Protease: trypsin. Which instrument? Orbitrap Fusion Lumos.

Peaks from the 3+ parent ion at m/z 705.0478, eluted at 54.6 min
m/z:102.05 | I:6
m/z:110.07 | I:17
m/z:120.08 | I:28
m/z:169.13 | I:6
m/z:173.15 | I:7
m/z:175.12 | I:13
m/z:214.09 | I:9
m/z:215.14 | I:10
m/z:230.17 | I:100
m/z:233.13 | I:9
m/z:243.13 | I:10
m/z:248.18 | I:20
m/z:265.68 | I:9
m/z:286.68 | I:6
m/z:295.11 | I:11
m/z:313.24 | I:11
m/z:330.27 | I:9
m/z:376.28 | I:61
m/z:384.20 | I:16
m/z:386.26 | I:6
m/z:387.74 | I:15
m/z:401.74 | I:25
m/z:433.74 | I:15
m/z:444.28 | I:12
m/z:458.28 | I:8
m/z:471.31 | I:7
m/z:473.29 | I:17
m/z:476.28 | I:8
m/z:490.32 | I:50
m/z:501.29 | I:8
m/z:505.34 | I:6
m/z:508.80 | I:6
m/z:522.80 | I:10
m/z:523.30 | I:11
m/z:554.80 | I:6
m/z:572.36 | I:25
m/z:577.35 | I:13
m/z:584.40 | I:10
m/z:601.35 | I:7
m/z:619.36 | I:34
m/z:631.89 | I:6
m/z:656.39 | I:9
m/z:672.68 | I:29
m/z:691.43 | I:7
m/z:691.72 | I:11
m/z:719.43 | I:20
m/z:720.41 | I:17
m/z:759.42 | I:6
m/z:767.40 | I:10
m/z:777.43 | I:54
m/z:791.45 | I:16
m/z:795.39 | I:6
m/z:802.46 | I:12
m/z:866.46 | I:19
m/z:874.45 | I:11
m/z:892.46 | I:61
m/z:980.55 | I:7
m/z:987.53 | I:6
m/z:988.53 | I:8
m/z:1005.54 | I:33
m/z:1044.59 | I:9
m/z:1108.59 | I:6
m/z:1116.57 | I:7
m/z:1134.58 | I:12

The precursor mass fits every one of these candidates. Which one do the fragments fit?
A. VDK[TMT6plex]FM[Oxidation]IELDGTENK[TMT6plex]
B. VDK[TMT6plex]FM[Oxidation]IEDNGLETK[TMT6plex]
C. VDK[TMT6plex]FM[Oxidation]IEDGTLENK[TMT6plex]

A = VDK[TMT6plex]FM[Oxidation]IELDGTENK[TMT6plex].

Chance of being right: 0.99
Peak labels: 102.05 -> imm(E) | 120.08 -> imm(F) | 215.14 -> IE-CO internal | 230.17 -> cleaved tag | 243.13 -> IE internal | 286.68 -> b3 2+ | 295.11 -> FM[Oxidation] internal | 376.28 -> y1 | 433.74 -> b5 2+ | 473.29 -> y2-NH3 | 490.32 -> y2 | 505.34 -> K[TMT6plex]F internal | 554.80 -> b7 2+ | 572.36 -> b3 | 601.35 -> y3-H2O | 619.36 -> y3 | 691.43 -> a4 | 719.43 -> b4 | 720.41 -> y4 | 759.42 -> y5-H2O | 767.40 -> DK[TMT6plex]FM[Oxidation] internal | 777.43 -> y5 | 802.46 -> b5-CH4SO | 866.46 -> b5 | 874.45 -> y6-H2O | 892.46 -> y6 | 987.53 -> y7-H2O | 1005.54 -> y7 | 1044.59 -> b7-CH4SO | 1108.59 -> b7 | 1116.57 -> y8-H2O | 1134.58 -> y8